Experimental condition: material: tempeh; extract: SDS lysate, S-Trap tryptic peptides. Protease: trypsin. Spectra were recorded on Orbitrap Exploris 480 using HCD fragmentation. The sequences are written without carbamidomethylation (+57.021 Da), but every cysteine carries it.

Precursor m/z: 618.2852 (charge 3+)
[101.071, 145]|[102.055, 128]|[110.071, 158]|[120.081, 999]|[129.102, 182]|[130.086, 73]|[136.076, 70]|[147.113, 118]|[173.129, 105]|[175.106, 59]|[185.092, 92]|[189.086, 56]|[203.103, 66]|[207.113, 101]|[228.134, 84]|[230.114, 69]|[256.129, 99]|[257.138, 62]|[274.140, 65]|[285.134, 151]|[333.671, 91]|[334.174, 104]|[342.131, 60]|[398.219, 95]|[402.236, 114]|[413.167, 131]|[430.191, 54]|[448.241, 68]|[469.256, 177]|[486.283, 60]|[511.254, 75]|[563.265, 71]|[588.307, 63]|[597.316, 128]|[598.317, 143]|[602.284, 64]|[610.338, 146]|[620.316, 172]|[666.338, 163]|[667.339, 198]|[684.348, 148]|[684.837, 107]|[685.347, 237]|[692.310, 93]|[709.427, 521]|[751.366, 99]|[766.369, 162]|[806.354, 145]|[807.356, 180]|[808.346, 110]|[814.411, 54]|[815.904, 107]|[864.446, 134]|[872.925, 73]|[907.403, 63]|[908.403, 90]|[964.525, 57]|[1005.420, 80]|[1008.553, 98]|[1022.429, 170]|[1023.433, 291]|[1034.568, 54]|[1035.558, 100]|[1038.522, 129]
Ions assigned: 147.113 = y1, 448.241 = y4, 563.265 = y5, 692.310 = y6, 806.354 = y7, 907.403 = y8, 1022.429 = y9, 285.134 = b2, 398.219 = b3, 469.256 = b4, 597.316 = b5, 684.348 = b6, 129.102 = y1-18, 130.086 = y1-17, 666.338 = b6-18, 333.671 = b6-18^2, 257.138 = a2, 101.071 = imm(Q), 102.055 = imm(E), 110.071 = imm(H), 120.081 = imm(F)
Proposed peptide: HFLAQSFN(deam)TNEDTAEK - 98%
PTMs: deamidation on N8
Bonds covered: 12 of 15
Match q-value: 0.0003
Stretches of unproven order: H1-F2, T13-E15